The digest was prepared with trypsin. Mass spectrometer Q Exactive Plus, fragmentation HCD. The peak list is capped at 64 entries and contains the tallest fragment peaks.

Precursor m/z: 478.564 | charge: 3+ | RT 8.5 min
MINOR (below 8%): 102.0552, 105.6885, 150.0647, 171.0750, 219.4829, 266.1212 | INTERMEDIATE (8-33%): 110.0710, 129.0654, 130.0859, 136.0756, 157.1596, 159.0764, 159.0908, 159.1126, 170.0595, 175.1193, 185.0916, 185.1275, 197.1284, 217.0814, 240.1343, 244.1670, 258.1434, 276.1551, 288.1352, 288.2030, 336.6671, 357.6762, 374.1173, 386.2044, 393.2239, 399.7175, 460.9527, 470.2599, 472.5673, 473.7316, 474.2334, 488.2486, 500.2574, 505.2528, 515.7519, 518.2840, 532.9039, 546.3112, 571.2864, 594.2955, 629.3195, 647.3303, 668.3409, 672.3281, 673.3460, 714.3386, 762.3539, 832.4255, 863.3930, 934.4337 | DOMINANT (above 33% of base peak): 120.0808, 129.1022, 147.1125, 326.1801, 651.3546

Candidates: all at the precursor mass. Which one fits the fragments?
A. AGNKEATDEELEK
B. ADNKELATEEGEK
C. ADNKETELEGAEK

Final answer: A, AGNKEATDEELEK. Per candidate, the matched b and y ions number 11 for A, 2 for B and 2 for C.

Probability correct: 0.99
Annotated peaks: 102.06 (imm(E)), 129.07 (b2), 129.10 (y1-H2O), 130.09 (y1-NH3), 147.11 (y1), 258.14 (y2-H2O), 276.16 (y2), 336.67 (b7++), 374.12 (internal DEE), 472.57 (p-H2O+++), 518.28 (y4), 571.29 (b6), 629.32 (y5-H2O), 647.33 (y5), 672.33 (b7), 762.35 (y6), 863.39 (y7), 934.43 (y8)